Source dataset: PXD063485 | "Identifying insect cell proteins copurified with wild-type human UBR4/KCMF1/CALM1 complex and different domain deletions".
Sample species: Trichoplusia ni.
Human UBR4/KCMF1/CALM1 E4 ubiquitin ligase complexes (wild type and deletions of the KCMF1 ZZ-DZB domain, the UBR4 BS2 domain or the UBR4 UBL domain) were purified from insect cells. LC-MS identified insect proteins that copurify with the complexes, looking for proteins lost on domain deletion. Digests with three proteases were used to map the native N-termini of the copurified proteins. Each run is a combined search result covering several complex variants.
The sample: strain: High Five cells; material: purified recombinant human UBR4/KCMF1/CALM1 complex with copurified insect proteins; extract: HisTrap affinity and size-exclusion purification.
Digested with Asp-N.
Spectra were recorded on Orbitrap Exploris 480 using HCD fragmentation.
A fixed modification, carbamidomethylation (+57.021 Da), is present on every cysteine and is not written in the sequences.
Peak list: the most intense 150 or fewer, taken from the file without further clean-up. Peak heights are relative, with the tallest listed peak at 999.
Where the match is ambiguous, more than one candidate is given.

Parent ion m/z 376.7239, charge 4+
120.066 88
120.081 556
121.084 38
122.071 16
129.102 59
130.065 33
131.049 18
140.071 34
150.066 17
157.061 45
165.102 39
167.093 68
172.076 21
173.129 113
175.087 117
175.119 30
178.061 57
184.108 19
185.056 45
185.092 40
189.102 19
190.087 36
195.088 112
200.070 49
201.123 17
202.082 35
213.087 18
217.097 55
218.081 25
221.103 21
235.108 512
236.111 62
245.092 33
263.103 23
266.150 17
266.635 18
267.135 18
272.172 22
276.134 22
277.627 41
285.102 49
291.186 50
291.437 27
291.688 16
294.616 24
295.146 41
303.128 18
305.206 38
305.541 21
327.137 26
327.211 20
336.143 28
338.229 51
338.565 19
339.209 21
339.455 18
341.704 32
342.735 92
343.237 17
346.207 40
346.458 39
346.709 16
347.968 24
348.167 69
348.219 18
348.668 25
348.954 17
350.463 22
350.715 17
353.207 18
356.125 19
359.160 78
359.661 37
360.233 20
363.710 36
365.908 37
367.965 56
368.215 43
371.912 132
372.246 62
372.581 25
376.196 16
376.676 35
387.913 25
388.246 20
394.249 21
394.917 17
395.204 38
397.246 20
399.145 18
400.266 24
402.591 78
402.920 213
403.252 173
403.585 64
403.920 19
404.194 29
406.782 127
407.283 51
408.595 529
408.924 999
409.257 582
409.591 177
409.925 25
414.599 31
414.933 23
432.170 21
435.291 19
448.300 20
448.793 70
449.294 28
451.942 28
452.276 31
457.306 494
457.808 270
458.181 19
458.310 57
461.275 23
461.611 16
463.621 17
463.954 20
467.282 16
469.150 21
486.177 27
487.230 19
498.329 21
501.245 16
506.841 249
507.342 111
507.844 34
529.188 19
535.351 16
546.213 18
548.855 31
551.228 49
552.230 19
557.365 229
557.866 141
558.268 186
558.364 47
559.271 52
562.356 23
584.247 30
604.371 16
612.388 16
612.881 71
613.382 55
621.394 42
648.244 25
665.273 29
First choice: DFQTVTKKRKPR
Confidence: 0.99
Modified residues: none; Chemical formula: C66H114N22O18; Precursor error: -1.1 ppm; Share of listed intensity explained: 40%; Cleavages seen: 10 of 11; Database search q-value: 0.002; Specificity: one end was not made by the enzyme
Peak annotations: 120.081 (immonium F), 121.084 (immonium F isotope), 175.119 (y1+), 235.108 (a2+), 236.111 (a2+ isotope), 245.092 (b2-H2O+), 263.103 (b2+), 272.172 (y2+), 305.206 (y7+++), 305.541 (y7+++ isotope), 338.229 (y8+++), 338.565 (y8+++ isotope), 342.735 (y5++), 343.237 (y5++ isotope), 347.968 (y11++++), 348.219 (y11++++ isotope), 371.912 (y9+++), 372.246 (y9+++ isotope), 372.581 (y9+++ 2nd isotope), 400.266 (y3+), 406.782 (y6++), 407.283 (y6++ isotope), 414.599 (y10+++), 414.933 (y10+++ isotope), 448.300 (y7-H2O++), 448.793 (y7-NH3++), 449.294 (y7-NH3++ isotope), 457.306 (y7++), 457.808 (y7++ isotope), 458.310 (y7++ 2nd isotope), 463.621 (y11+++), 463.954 (y11+++ isotope), 498.329 (y8-NH3++), 506.841 (y8++), 507.342 (y8++ isotope), 507.844 (y8++ 2nd isotope), 548.855 (y9-NH3++), 557.365 (y9++), 557.866 (y9++ isotope), 558.364 (y9++ 2nd isotope), 612.388 (y10-H2O++), 612.881 (y10-NH3++), 613.382 (y10-NH3++ isotope), 621.394 (y10++)